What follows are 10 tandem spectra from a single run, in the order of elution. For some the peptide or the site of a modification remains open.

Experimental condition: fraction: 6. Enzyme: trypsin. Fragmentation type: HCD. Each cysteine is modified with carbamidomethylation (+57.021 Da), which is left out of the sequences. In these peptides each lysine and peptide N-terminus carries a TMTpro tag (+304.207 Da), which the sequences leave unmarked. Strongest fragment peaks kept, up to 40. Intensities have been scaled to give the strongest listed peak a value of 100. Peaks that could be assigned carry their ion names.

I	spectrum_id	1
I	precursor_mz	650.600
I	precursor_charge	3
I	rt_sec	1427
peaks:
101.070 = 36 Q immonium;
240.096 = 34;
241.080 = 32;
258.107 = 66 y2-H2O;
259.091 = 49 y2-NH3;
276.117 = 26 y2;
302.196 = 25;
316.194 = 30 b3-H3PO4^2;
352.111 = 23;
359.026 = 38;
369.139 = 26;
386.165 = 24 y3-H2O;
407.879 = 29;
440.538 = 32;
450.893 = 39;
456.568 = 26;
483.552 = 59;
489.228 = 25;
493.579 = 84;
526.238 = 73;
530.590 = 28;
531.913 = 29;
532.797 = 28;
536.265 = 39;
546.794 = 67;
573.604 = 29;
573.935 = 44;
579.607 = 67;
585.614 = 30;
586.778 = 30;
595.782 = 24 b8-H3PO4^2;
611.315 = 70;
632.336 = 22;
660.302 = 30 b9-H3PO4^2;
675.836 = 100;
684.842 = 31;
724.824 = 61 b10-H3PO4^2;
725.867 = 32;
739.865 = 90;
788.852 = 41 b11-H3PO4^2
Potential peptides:
#1 SRT[+79.9663]PSAS[+79.9663]HEEQQE, probability 0.40
#2 SRT[+79.9663]PS[+79.9663]ASHEEQQE, probability 0.20
#3 S[+79.9663]RTPSAS[+79.9663]HEEQQE, probability 0.15
#4 SRTPS[+79.9663]AS[+79.9663]HEEQQE, probability 0.05
#5 anything else, probability 0.20

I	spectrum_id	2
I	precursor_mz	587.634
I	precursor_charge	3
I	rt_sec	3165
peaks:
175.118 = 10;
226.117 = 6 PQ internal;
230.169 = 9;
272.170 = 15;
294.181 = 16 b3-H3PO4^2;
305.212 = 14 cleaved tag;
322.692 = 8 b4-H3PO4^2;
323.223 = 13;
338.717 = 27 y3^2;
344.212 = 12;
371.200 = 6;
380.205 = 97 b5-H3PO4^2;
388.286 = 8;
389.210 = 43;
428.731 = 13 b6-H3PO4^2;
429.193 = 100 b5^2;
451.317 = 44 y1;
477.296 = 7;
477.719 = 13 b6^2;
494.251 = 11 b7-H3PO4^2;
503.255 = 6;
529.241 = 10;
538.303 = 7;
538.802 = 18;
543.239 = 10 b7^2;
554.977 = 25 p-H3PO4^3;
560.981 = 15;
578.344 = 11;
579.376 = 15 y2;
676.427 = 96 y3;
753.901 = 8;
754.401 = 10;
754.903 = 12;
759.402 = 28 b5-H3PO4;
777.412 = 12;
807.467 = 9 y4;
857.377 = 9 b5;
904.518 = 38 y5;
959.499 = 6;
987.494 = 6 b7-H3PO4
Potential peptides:
#1 RGS[+79.9663]GDPMPQK, probability 0.98
Modifications: phosphorylation on S3; Bond coverage: 5 of 9

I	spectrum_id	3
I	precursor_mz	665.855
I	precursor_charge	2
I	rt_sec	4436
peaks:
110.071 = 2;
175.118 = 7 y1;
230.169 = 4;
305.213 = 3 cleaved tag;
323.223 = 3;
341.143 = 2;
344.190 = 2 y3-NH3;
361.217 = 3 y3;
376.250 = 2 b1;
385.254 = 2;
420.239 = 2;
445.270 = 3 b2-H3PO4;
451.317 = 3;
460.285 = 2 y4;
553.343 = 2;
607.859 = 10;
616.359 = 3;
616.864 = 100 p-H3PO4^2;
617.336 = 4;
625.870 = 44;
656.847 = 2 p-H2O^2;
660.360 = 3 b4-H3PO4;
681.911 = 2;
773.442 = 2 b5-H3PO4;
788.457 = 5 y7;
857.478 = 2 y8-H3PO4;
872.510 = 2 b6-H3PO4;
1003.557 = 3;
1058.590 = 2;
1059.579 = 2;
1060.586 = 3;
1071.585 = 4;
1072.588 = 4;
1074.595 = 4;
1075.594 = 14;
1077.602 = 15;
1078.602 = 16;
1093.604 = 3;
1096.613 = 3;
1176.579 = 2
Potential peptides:
#1 AS[+79.9663]TNLVSVR, probability 0.95
Modifications: phosphorylation on S2; Bond coverage: 5 of 8

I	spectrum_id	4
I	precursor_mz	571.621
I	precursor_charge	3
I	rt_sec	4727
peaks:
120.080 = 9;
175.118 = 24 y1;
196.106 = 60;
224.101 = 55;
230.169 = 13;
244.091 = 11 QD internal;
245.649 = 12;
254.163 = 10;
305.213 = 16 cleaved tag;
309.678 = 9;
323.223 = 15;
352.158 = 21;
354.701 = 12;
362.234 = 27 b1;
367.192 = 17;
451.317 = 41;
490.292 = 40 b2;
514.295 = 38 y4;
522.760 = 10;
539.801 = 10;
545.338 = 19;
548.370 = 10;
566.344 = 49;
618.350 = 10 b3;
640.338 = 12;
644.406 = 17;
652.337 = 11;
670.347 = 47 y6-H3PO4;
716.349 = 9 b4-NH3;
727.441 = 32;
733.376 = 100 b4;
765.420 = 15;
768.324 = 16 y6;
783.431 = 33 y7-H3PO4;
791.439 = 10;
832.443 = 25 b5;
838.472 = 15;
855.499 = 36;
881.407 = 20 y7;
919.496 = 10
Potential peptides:
#1 GQQDVLSS[+79.9663]PLER, probability 0.90
#2 GQQDVLS[+79.9663]SPLER, probability 0.05
Modifications: phosphorylation on S8; Bond coverage: 8 of 11

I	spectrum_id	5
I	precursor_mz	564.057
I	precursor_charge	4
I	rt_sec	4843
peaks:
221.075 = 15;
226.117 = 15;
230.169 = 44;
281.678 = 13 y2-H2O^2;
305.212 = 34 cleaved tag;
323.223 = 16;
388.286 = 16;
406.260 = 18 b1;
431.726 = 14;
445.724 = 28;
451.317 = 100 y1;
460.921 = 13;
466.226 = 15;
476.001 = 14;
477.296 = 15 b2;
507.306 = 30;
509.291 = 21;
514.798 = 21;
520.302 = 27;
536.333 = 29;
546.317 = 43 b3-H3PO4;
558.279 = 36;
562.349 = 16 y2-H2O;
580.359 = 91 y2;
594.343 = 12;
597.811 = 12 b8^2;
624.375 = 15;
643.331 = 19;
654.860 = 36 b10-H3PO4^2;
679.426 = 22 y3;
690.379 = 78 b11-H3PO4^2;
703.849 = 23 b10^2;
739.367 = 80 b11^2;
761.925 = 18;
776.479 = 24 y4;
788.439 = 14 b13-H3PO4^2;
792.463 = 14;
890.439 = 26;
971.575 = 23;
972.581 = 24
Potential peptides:
#1 TAS[+79.9663]PSPLRPDAPVEK, probability 0.85
#2 TASPS[+79.9663]PLRPDAPVEK, probability 0.10
Modifications: phosphorylation on S3; Bond coverage: 8 of 14

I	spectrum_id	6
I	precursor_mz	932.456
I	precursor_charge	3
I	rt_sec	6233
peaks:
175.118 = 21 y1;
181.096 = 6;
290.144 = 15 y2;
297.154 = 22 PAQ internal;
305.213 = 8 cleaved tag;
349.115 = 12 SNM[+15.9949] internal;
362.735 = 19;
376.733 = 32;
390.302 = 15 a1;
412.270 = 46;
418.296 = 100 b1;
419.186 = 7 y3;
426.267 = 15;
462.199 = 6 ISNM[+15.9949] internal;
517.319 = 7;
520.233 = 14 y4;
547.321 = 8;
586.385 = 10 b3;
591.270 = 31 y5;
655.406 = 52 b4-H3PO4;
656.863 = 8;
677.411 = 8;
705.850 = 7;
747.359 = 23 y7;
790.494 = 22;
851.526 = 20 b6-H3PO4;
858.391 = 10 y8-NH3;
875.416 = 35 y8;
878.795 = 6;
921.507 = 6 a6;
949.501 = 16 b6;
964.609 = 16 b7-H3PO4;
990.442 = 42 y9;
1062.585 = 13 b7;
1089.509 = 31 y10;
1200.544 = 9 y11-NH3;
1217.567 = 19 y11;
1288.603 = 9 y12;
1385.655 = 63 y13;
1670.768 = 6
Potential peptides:
#1 LPAS[+79.9663]PVISNM[+15.9949]PAQVDQGVATEDR, probability 0.99
Modifications: phosphorylation on S4 and oxidation on M10; Bond coverage: 16 of 22

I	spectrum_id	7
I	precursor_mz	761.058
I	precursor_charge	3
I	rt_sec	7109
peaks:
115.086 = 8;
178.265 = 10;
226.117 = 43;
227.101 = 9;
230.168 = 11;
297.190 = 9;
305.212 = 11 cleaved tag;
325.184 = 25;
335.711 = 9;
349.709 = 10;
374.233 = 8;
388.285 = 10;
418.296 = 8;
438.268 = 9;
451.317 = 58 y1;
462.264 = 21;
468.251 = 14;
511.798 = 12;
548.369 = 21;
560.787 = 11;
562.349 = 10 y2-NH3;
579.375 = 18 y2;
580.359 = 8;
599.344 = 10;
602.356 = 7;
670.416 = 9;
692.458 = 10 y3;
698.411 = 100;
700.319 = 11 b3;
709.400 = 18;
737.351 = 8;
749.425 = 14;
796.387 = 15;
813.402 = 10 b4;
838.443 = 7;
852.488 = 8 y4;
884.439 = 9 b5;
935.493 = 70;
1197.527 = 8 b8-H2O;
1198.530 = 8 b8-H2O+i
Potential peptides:
#1 S[+79.9663]EVLADESITCLQK, probability 0.90
Modifications: phosphorylation on S1; Bond coverage: 7 of 13

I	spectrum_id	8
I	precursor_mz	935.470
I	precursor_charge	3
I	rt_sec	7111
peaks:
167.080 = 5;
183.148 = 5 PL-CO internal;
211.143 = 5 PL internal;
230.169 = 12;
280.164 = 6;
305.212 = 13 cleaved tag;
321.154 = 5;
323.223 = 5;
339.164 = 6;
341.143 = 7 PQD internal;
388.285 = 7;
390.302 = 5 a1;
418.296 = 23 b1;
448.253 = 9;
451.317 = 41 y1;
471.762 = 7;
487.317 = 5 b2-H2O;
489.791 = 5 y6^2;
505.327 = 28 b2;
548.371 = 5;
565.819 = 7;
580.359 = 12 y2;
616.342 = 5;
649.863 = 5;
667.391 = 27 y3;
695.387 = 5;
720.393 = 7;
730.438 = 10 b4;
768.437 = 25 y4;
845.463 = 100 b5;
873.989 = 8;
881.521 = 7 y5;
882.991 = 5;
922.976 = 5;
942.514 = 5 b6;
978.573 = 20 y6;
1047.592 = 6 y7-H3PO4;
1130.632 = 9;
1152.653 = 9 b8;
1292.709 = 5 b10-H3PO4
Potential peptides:
#1 LSPQDPPLAS[+79.9663]PATS[+79.9663]PLTSEK, probability 0.95
Modifications: phosphorylation on S10 and phosphorylation on S14; Bond coverage: 12 of 19

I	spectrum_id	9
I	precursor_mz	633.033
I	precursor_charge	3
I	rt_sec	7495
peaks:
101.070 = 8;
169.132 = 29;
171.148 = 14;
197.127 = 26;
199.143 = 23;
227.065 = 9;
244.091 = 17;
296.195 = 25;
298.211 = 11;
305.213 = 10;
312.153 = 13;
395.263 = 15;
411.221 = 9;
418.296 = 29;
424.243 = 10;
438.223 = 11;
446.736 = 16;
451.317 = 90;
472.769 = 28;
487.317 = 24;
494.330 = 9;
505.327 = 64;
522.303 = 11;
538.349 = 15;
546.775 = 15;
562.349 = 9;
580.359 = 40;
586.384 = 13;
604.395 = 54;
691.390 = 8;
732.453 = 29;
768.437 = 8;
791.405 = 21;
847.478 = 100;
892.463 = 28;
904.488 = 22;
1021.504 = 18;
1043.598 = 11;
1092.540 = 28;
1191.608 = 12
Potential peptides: unassigned

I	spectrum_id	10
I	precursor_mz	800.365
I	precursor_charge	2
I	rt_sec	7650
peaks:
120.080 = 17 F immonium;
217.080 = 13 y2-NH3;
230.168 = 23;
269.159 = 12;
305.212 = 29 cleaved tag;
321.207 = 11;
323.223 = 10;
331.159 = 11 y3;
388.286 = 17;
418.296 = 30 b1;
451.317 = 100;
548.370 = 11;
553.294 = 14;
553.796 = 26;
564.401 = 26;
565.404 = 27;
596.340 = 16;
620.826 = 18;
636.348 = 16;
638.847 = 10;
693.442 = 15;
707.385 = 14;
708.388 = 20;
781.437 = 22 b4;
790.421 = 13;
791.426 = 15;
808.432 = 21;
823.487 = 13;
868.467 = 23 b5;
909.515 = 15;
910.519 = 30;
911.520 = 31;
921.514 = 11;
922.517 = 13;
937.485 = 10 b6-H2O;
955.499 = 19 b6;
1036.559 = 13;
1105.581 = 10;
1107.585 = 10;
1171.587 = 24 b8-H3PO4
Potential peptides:
#1 LTFDSSFS[+79.9663]PNT, probability 0.99
Modifications: phosphorylation on S8; Bond coverage: 5 of 10